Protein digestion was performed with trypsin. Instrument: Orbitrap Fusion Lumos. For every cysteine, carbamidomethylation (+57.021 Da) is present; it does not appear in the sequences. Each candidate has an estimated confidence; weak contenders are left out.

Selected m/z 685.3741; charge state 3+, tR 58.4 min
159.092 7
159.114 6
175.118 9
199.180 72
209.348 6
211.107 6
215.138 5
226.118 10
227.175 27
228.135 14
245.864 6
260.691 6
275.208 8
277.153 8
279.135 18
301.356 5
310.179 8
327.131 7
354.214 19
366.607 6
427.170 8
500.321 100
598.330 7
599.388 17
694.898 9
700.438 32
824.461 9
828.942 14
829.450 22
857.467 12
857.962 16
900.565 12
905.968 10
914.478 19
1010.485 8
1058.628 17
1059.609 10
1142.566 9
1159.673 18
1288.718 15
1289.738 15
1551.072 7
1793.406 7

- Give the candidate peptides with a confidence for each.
  LLNGPGDVETGTSITVPQKK - 0.99

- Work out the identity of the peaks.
  199.18 a2
215.14 int IT
226.12 int PQ
227.18 b2
228.14 int LN
275.21 y2
327.13 int GPGD
354.21 int PQK
500.32 y4
599.39 y5
700.44 y6
828.94 y16²⁺
829.45 y16²⁺ iso1
857.47 y17²⁺
857.96 y17²⁺ iso1
900.57 y8
905.97 y18-NH3²⁺
914.48 y18²⁺
1058.63 y10
1159.67 y11
1288.72 y12

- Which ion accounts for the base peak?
  The ion at m/z 500.321 is y4, corresponding to the last 4 residues (PQKK), charge 1+.

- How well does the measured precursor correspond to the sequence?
  Error in ppm: -2.5 (calculated m/z 685.3758).

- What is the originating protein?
  Putative divalent cation/proton antiporter TMEM165 (TMEM165, Q9HC07), residues 209 to 228.